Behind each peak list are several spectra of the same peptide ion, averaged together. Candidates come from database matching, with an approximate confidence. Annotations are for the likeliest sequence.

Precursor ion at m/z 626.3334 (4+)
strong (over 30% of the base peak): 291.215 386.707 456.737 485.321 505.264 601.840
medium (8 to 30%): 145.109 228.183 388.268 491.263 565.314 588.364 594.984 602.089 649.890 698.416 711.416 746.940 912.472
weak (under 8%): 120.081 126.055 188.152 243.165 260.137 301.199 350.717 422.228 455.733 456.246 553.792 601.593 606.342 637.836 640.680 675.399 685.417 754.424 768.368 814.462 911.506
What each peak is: 291.215 (y1 +K[iTRAQ4plex]) | 388.268 (y2 +P) | 485.321 (y3 +P) | 243.165 (y3^2) | 711.416 (y5 +PE) | 649.890 (y9^2) | 698.416 (y10^2 +P) | 746.940 (y11^2 +P) | 260.137 (b1 +[iTRAQ4plex]-D) | 386.707 (b5^2) | 422.228 (b6^2 +A) | 912.472 (b7-98) | 456.737 (b7-98^2) | 505.264 (b8-98^2) | 553.792 (b9-98^2) | 637.836 (b11-98^2) | 601.840 (precursor-98^4) | 588.364 (int. PAFK[iTRAQ4plex]) | 685.417 (int. PPAFK[iTRAQ4plex]) | 814.462 (int. PAFK[iTRAQ4plex]PE) | 120.081 (Imm-F) | 145.109 (intact tag) | 602.089 (precursor-98^4 13C)
Candidates:
  [iTRAQ4plex]-DQLRDAS[Phospho]PPPAFK[iTRAQ4plex]PEPPK[iTRAQ4plex] [0.99]
Elemental formula: C102[13C]9H177N27[15N]3O33P
Theoretical neutral mass: 2501.3045 Da
Explained intensity: 80%
Backbone bonds with an ion: 10 of 17
Organism: Mus musculus

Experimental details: Sample from Mus musculus. Ions fragmented via HCD.